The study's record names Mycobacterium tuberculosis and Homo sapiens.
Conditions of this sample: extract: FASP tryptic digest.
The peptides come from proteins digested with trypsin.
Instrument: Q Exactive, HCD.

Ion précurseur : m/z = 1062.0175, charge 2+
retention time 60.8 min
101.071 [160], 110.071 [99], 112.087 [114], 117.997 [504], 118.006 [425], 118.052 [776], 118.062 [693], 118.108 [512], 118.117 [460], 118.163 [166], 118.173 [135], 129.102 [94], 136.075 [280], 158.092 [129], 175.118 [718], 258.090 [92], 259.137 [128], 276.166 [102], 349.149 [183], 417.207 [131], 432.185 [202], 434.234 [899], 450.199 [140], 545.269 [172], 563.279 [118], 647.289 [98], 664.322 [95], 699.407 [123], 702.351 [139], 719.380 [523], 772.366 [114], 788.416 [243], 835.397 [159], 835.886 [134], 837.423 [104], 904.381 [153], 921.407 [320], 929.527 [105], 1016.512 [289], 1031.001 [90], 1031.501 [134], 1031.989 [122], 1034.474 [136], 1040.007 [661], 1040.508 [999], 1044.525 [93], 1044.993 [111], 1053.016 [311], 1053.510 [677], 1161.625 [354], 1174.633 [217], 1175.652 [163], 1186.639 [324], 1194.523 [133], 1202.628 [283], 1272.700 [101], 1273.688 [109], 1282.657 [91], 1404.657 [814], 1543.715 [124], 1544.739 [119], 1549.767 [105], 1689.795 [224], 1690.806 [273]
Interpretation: YGQTIRPIC(cam)LPC(cam)TEGTTR
Probability correct: 99%
PTMs: carbamidomethylation on C9 and carbamidomethylation on C12 | Chemical formula: C89H147N27O29S2 | Explained intensity: 50% | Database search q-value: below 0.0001
Peak identities:
101.071 [160] Q immonium, 110.071 [99] n/a, 112.087 [114] R-NH3 immonium, 117.997 [504] n/a, 118.006 [425] n/a, 118.052 [776] n/a, 118.062 [693] n/a, 118.108 [512] n/a, 118.117 [460] n/a, 118.163 [166] n/a, 118.173 [135] n/a, 129.102 [94] n/a, 136.075 [280] Y immonium, 158.092 [129] y1-NH3, 175.118 [718] y1, 258.090 [92] PC(cam) internal, 259.137 [128] y2-NH3, 276.166 [102] y2, 349.149 [183] b3, 417.207 [131] y4-NH3, 432.185 [202] b4-H2O, 434.234 [899] y4, 450.199 [140] b4, 545.269 [172] b9²⁺, 563.279 [118] b5, 647.289 [98] y6-NH3, 664.322 [95] y6, 699.407 [123] n/a, 702.351 [139] b6-NH3, 719.380 [523] b6, 772.366 [114] b13-NH3²⁺, 788.416 [243] n/a, 835.397 [159] n/a, 835.886 [134] n/a, 837.423 [104] y14²⁺, 904.381 [153] y8-NH3, 921.407 [320] y8, 929.527 [105] b8, 1016.512 [289] n/a, 1031.001 [90] n/a, 1031.501 [134] n/a, 1031.989 [122] n/a, 1034.474 [136] n/a, 1040.007 [661] n/a, 1040.508 [999] n/a, 1044.525 [93] n/a, 1044.993 [111] n/a, 1053.016 [311] parent-H2O²⁺, 1053.510 [677] parent-NH3²⁺, 1161.625 [354] n/a, 1174.633 [217] a10, 1175.652 [163] n/a, 1186.639 [324] n/a, 1194.523 [133] y10, 1202.628 [283] b10, 1272.700 [101] n/a, 1273.688 [109] n/a, 1282.657 [91] b11-NH3, 1404.657 [814] y12, 1543.715 [124] b13-NH3, 1544.739 [119] n/a, 1549.767 [105] n/a, 1689.795 [224] b14, 1690.806 [273] b14 M+1